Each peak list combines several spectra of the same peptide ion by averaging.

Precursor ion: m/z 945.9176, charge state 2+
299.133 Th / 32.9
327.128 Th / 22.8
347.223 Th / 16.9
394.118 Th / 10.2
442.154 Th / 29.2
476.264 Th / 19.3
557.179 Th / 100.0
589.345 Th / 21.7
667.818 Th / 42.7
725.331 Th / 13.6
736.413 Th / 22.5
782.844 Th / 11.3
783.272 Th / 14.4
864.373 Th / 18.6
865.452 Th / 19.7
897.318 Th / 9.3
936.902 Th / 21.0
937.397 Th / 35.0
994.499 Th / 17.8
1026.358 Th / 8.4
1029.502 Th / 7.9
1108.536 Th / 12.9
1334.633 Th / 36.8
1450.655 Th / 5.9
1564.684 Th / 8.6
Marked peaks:
347.223 y3+
476.264 y4+
589.345 y5+
736.413 y6+
865.452 y7+
994.499 y8+
1108.536 y9+
1334.633 y11+
667.818 y11++
725.331 y12++
1564.684 y13+
782.844 y13++
864.373 y14++
327.128 b2+
442.154 b3+
557.179 b4+
783.272 b6+
897.318 b7+
1026.358 b8+
299.133 a2+
936.902 parent-H2O++
937.397 parent-NH3++
394.118 internal YDD
Top hit: YYDDPENEEFLESLK
Confidence: confident, 99%
Close rivals: nothing close
Modifications: none
Formula: C85H119N17O32
Calculated monoisotopic mass: 1889.8207 Da
Matched intensity: 98%
Bonds covered: 11 of 14

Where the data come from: Organism: Zea mays. Which fragmentation method? CID.